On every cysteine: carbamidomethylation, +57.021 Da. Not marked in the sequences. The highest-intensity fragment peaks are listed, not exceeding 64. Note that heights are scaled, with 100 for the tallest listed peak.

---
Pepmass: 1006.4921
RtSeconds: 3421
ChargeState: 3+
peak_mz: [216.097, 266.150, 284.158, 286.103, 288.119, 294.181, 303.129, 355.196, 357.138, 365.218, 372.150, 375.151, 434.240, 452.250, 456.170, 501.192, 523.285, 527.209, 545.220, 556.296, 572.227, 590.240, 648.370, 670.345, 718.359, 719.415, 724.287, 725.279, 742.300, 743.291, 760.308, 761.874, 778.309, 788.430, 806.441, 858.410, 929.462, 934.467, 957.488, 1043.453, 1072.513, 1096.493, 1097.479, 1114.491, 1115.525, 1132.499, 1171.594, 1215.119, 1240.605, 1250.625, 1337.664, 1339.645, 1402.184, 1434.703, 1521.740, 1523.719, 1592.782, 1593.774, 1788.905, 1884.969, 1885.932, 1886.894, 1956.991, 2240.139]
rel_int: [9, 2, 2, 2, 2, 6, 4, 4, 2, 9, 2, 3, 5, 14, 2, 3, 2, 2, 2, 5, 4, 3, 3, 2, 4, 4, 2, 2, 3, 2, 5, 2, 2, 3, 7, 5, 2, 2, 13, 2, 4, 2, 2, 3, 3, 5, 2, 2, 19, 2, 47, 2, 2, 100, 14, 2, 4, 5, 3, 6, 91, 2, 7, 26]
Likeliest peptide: SQSSEASTPSVAPPVASPPPADVSTNPFHR, probability 99%
Modifications: none | Theoretical neutral mass: 3016.4526 Da | Protein match: Actin cytoskeleton-regulatory complex protein PAN1 (SMACR_05347, A0A8S8ZSI4) | Location: 1261-1290 | Protein's organism: Sordaria macrospora | Peptide ends: one end was not made by the enzyme | Order not shown by the fragments: S1-Q2, S4-A6, S7-T8, P9-V11, P14-V15, P20-A21, S24-T25, P27-R30
Marked peaks: y(13) 1434.703, y(18) 1885.932, y(12) 1337.664, y(22) 2240.139, y(11) 1240.605, internal PSVAP 452.250, y(14) 1521.740, y(8) 957.488, b(2) 216.097, internal VAPP 365.218, y(19) 1956.991, internal PPV 294.181, y(7) 858.410, y(4) 556.296, y(15) isotope 1593.774, b(12) 1132.499, b(8)-H2O 760.308, internal PSVA 355.196, y(15) 1592.782, y(9) 1072.513, b(3) 303.129, b(6)-H2O 572.227, b(5)-H2O 501.192, y(17) 1788.905, b(12)-H2O 1114.491, internal SSEA 375.151, b(6) 590.240, b(8) 778.309, y(5) 670.345, internal APP 266.150, b(3)-NH3 286.103, y(18)-H2O++ 934.467, internal SEA 288.119, b(11)-H2O 1043.453, internal PSV 284.158, b(4)-H2O 372.150

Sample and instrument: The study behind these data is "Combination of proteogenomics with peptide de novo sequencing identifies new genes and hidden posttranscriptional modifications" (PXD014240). Sampled organism(s): Sordaria macrospora. The sample: strain: R19027 (wild type); genotype: wild type; genome: PRJNA391581; material: mycelium; time: 7 days; medium: BMM liquid medium; method: trypsin digestion, pH 8. Digestion protease: trypsin.